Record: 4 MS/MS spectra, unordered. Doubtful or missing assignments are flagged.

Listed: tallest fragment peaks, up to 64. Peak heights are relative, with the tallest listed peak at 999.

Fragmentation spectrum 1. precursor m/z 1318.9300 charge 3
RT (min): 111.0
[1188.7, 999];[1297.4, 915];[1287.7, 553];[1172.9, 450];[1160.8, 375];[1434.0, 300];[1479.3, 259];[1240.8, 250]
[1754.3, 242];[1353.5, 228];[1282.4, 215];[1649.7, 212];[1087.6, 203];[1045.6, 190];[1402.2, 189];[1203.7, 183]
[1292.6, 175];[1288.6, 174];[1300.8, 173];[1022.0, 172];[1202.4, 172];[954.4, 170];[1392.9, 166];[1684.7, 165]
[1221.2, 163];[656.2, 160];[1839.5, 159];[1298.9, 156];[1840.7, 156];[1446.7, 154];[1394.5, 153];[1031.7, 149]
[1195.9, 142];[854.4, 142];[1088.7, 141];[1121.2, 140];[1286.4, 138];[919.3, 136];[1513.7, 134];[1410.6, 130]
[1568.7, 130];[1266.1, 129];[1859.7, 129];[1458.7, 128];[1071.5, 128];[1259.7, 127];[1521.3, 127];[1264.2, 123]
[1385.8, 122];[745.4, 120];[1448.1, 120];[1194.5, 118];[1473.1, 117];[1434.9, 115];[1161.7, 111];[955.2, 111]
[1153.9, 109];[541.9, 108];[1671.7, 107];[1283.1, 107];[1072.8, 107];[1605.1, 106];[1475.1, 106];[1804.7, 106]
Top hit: (+229.16)-IALESEGRPEEQM(+15.99)ESDNC(+57.02)SGGDDDWTHLSSK(+229.16) picked at isotope +1
Chance of being right: 60%
Assignments:
[1188.7, 999] <n/a>;[1297.4, 915] <n/a>;[1287.7, 553] <n/a>;[1172.9, 450] <n/a>;[1160.8, 375] <b18++>;[1434.0, 300] <b24++>;[1479.3, 259] <n/a>;[1240.8, 250] <n/a>
[1754.3, 242] <n/a>;[1353.5, 228] <n/a>;[1282.4, 215] <n/a>;[1649.7, 212] <y27++>;[1087.6, 203] <y7+>;[1045.6, 190] <n/a>;[1402.2, 189] <n/a>;[1203.7, 183] <n/a>
[1292.6, 175] <n/a>;[1288.6, 174] <n/a>;[1300.8, 173] <n/a>;[1022.0, 172] <n/a>;[1202.4, 172] <n/a>;[954.4, 170] <y15++>;[1392.9, 166] <n/a>;[1684.7, 165] <n/a>
[1221.2, 163] <n/a>;[656.2, 160] <n/a>;[1839.5, 159] <n/a>;[1298.9, 156] <n/a>;[1840.7, 156] <n/a>;[1446.7, 154] <n/a>;[1394.5, 153] <n/a>;[1031.7, 149] <n/a>
[1195.9, 142] <n/a>;[854.4, 142] <b6-H2O+>;[1088.7, 141] <y7+ M+1>;[1121.2, 140] <n/a>;[1286.4, 138] <n/a>;[919.3, 136] <n/a>;[1513.7, 134] <n/a>;[1410.6, 130] <n/a>
[1568.7, 130] <b12+ or b26-H2O++>;[1266.1, 129] <n/a>;[1859.7, 129] <n/a>;[1458.7, 128] <n/a>;[1071.5, 128] <n/a>;[1259.7, 127] <n/a>;[1521.3, 127] <n/a>;[1264.2, 123] <n/a>
[1385.8, 122] <n/a>;[745.4, 120] <y11++>;[1448.1, 120] <n/a>;[1194.5, 118] <n/a>;[1473.1, 117] <n/a>;[1434.9, 115] <n/a>;[1161.7, 111] <n/a>;[955.2, 111] <n/a>
[1153.9, 109] <n/a>;[541.9, 108] <n/a>;[1671.7, 107] <n/a>;[1283.1, 107] <n/a>;[1072.8, 107] <n/a>;[1605.1, 106] <n/a>;[1475.1, 106] <n/a>;[1804.7, 106] <n/a>

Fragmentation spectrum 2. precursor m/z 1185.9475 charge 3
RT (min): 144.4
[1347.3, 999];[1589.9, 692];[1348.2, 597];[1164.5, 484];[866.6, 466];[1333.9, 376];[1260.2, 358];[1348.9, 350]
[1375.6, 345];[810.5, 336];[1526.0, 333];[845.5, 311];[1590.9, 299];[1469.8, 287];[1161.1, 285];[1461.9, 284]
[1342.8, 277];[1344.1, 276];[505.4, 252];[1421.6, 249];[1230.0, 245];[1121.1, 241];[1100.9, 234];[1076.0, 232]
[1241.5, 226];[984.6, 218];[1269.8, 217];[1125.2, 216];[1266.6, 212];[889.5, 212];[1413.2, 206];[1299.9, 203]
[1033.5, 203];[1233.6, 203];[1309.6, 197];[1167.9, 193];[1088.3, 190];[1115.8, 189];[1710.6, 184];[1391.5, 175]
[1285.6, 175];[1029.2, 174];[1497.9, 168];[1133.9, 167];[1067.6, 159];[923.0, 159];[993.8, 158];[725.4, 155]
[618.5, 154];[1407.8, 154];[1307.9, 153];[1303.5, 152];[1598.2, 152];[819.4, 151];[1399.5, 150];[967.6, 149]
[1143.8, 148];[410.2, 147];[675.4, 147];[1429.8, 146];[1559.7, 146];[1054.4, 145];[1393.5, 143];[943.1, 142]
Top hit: (+229.16)-K(+229.16)EEDIMTALEIIC(+57.02)ENEC(+57.02)EGTLLEK(+229.16) picked at isotope +1
Chance of being right: 95%
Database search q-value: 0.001
Protein's organism: Homo sapiens
Assignments:
[1347.3, 999] <n/a>;[1589.9, 692] <n/a>;[1348.2, 597] <n/a>;[1164.5, 484] <n/a>;[866.6, 466] <b11++>;[1333.9, 376] <b18++>;[1260.2, 358] <b17-H2O++>;[1348.9, 350] <n/a>
[1375.6, 345] <n/a>;[810.5, 336] <n/a>;[1526.0, 333] <b22++>;[845.5, 311] <b3+>;[1590.9, 299] <n/a>;[1469.8, 287] <n/a>;[1161.1, 285] <n/a>;[1461.9, 284] <n/a>
[1342.8, 277] <n/a>;[1344.1, 276] <n/a>;[505.4, 252] <y2+>;[1421.6, 249] <y10+>;[1230.0, 245] <n/a>;[1121.1, 241] <n/a>;[1100.9, 234] <n/a>;[1076.0, 232] <n/a>
[1241.5, 226] <y19++>;[984.6, 218] <n/a>;[1269.8, 217] <n/a>;[1125.2, 216] <n/a>;[1266.6, 212] <n/a>;[889.5, 212] <y6+>;[1413.2, 206] <b20++>;[1299.9, 203] <n/a>
[1033.5, 203] <y15++>;[1233.6, 203] <n/a>;[1309.6, 197] <n/a>;[1167.9, 193] <n/a>;[1088.3, 190] <n/a>;[1115.8, 189] <b15-H2O++>;[1710.6, 184] <y12+>;[1391.5, 175] <n/a>
[1285.6, 175] <n/a>;[1029.2, 174] <n/a>;[1497.9, 168] <n/a>;[1133.9, 167] <n/a>;[1067.6, 159] <b14++>;[923.0, 159] <b12++>;[993.8, 158] <n/a>;[725.4, 155] <n/a>
[618.5, 154] <y3+>;[1407.8, 154] <n/a>;[1307.9, 153] <y9+>;[1303.5, 152] <n/a>;[1598.2, 152] <n/a>;[819.4, 151] <n/a>;[1399.5, 150] <n/a>;[967.6, 149] <n/a>
[1143.8, 148] <n/a>;[410.2, 147] <n/a>;[675.4, 147] <n/a>;[1429.8, 146] <n/a>;[1559.7, 146] <n/a>;[1054.4, 145] <n/a>;[1393.5, 143] <n/a>;[943.1, 142] <n/a>

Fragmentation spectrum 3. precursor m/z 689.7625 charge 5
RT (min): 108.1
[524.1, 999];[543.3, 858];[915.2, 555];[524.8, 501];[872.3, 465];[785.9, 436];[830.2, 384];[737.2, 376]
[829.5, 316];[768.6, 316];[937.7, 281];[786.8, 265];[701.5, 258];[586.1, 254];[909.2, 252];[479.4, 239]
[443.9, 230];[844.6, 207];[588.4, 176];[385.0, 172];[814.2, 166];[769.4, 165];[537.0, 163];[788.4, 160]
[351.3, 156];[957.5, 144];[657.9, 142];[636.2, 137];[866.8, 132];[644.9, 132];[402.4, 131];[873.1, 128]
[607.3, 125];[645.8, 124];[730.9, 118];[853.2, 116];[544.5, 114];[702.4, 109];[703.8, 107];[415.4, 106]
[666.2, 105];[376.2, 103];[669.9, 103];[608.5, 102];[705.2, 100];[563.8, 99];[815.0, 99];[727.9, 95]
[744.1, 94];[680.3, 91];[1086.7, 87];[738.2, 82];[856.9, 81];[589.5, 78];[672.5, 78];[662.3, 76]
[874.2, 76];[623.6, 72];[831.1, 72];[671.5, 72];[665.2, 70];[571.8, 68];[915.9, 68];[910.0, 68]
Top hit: (+229.16)-EQTLQGAEEDEDLEGPPSYK(+229.16)PPTPK(+229.16) picked at isotope +2
Chance of being right: 98%
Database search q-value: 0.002
Protein's organism: Homo sapiens
Assignments:
[524.1, 999] <n/a>;[543.3, 858] <n/a>;[915.2, 555] <y21+++>;[524.8, 501] <n/a>;[872.3, 465] <y20+++>;[785.9, 436] <n/a>;[830.2, 384] <n/a>;[737.2, 376] <y9++>
[829.5, 316] <b5+>;[768.6, 316] <y5+>;[937.7, 281] <b15++>;[786.8, 265] <n/a>;[701.5, 258] <b4+>;[586.1, 254] <n/a>;[909.2, 252] <b14++>;[479.4, 239] <n/a>
[443.9, 230] <n/a>;[844.6, 207] <b13++>;[588.4, 176] <b3+>;[385.0, 172] <y5++>;[814.2, 166] <y11++>;[769.4, 165] <y5+ M+1>;[537.0, 163] <n/a>;[788.4, 160] <n/a>
[351.3, 156] <n/a>;[957.5, 144] <b7+>;[657.9, 142] <n/a>;[636.2, 137] <n/a>;[866.8, 132] <n/a>;[644.9, 132] <n/a>;[402.4, 131] <n/a>;[873.1, 128] <n/a>
[607.3, 125] <n/a>;[645.8, 124] <n/a>;[730.9, 118] <n/a>;[853.2, 116] <n/a>;[544.5, 114] <n/a>;[702.4, 109] <b4+ M+1>;[703.8, 107] <n/a>;[415.4, 106] <n/a>
[666.2, 105] <n/a>;[376.2, 103] <y1+>;[669.9, 103] <n/a>;[608.5, 102] <n/a>;[705.2, 100] <n/a>;[563.8, 99] <n/a>;[815.0, 99] <n/a>;[727.9, 95] <n/a>
[744.1, 94] <n/a>;[680.3, 91] <n/a>;[1086.7, 87] <b8+>;[738.2, 82] <n/a>;[856.9, 81] <n/a>;[589.5, 78] <b3+ M+1>;[672.5, 78] <n/a>;[662.3, 76] <y14+++>
[874.2, 76] <n/a>;[623.6, 72] <n/a>;[831.1, 72] <n/a>;[671.5, 72] <y4+>;[665.2, 70] <n/a>;[571.8, 68] <n/a>;[915.9, 68] <n/a>;[910.0, 68] <n/a>

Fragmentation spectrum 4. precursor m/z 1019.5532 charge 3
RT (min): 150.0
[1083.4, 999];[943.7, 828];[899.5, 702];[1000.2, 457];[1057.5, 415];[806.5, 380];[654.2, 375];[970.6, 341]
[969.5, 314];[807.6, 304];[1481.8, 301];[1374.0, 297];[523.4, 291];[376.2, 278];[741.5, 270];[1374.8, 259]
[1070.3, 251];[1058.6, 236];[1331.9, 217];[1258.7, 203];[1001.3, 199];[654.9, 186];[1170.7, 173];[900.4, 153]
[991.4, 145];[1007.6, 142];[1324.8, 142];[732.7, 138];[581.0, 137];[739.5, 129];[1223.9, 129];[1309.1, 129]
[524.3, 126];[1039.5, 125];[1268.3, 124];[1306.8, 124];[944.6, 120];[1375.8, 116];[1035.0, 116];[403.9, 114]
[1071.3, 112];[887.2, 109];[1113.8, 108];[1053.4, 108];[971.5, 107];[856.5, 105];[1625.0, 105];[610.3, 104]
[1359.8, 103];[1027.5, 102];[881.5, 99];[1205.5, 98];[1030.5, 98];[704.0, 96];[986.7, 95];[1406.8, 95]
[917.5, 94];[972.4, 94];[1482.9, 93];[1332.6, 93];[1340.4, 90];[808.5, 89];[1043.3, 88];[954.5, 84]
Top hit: (+229.16)-GDLLIDIGSGPTIYQLLSAC(+57.02)ESFK(+229.16) picked at isotope +1
Chance of being right: 99%
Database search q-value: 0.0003
Protein's organism: Homo sapiens
Assignments:
[1083.4, 999] <n/a>;[943.7, 828] <y14++ or b16++>;[899.5, 702] <y5+>;[1000.2, 457] <b17++>;[1057.5, 415] <y7+>;[806.5, 380] <n/a>;[654.2, 375] <n/a>;[970.6, 341] <y6+>
[969.5, 314] <b7+>;[807.6, 304] <n/a>;[1481.8, 301] <b13+>;[1374.0, 297] <n/a>;[523.4, 291] <y2+>;[376.2, 278] <y1+>;[741.5, 270] <b5+>;[1374.8, 259] <n/a>
[1070.3, 251] <b19-H2O++>;[1058.6, 236] <y7+ M+1>;[1331.9, 217] <b23-H2O++>;[1258.7, 203] <n/a>;[1001.3, 199] <n/a>;[654.9, 186] <n/a>;[1170.7, 173] <b10+ or y8+>;[900.4, 153] <y5+ M+1>
[991.4, 145] <n/a>;[1007.6, 142] <n/a>;[1324.8, 142] <n/a>;[732.7, 138] <b13-H2O++>;[581.0, 137] <n/a>;[739.5, 129] <y4+>;[1223.9, 129] <b21++>;[1309.1, 129] <n/a>
[524.3, 126] <y2+ M+1>;[1039.5, 125] <y7-H2O+>;[1268.3, 124] <n/a>;[1306.8, 124] <n/a>;[944.6, 120] <n/a>;[1375.8, 116] <n/a>;[1035.0, 116] <n/a>;[403.9, 114] <n/a>
[1071.3, 112] <n/a>;[887.2, 109] <b15++>;[1113.8, 108] <b9+>;[1053.4, 108] <n/a>;[971.5, 107] <y6+ M+1>;[856.5, 105] <b6+>;[1625.0, 105] <n/a>;[610.3, 104] <y3+>
[1359.8, 103] <n/a>;[1027.5, 102] <n/a>;[881.5, 99] <y5-H2O+>;[1205.5, 98] <n/a>;[1030.5, 98] <n/a>;[704.0, 96] <n/a>;[986.7, 95] <n/a>;[1406.8, 95] <n/a>
[917.5, 94] <n/a>;[972.4, 94] <n/a>;[1482.9, 93] <b13+ M+1>;[1332.6, 93] <n/a>;[1340.4, 90] <n/a>;[808.5, 89] <n/a>;[1043.3, 88] <n/a>;[954.5, 84] <n/a>

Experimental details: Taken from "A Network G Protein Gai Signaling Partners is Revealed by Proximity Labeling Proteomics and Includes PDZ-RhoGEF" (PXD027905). Source species: Homo sapiens. The protease here was trypsin. The peptide ions were fragmented by CID; the mass spectrometer was Orbitrap Fusion. Fragment masses are of low resolution, good to about 0.5 m/z.